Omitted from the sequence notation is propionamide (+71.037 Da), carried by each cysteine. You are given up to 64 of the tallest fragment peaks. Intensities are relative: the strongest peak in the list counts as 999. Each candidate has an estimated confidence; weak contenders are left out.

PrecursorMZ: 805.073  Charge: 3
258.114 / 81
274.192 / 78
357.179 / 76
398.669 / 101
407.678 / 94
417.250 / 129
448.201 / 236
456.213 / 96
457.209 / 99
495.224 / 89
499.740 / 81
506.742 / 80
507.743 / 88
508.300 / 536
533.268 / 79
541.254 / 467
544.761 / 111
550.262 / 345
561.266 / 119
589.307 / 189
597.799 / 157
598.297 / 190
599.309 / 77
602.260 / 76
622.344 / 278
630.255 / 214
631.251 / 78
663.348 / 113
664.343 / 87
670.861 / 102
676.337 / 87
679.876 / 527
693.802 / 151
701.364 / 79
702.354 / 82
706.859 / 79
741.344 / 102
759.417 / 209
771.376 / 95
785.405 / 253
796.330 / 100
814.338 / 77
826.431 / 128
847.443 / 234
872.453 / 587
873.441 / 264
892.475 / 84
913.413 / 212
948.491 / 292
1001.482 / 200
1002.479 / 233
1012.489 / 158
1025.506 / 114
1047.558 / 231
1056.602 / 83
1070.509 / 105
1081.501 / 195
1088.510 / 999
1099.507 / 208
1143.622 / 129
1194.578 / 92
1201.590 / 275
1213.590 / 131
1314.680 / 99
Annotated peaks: 274.192 y2 +VR, 508.300 y4 +PH, 622.344 y5 +N, 785.405 y6 +Y, 872.453 y7 +S, 1001.482 y8 +E, 1088.510 y9 +S, 544.761 y9^2, 1201.590 y10 +L, 1314.680 y11 +L, 701.364 y12^2 +S, 892.475 y16^2, 456.213 b4, 630.255 b5 +C, 814.338 b7 +PS, 913.413 b8 +V, 1012.489 b9 +V, 1099.507 b10 +S, 1070.509 b19^2, 796.330 b7-H2O, 1081.501 b10-H2O, 1194.578 b11-H2O, 602.260 a5, 1002.479 y8+i
What it could be:
#1 TPEQCPSVVSLLSESYNPHVR [75%]
#2 PTEQCPSVVSLLSESYNPHVR [25%]
The peaks leave doubt about the order of one residue pair.
Measured neutral mass: 2412.197 Da
Likely co-fragmented peptide: GFQEVVTPNIFNSR (2+), giving 561.266 b5, 847.443 y7, 948.491 y8, 1047.558 y9

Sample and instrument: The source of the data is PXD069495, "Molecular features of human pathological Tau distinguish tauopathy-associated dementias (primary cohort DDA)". Taxon: Homo sapiens. Experimental condition: material: cerebral cortex; clinical group: chronic traumatic encephalopathy; extract: sarkosyl-insoluble fraction. The peptides result from digestion with trypsin. Recorded on timsTOF Pro.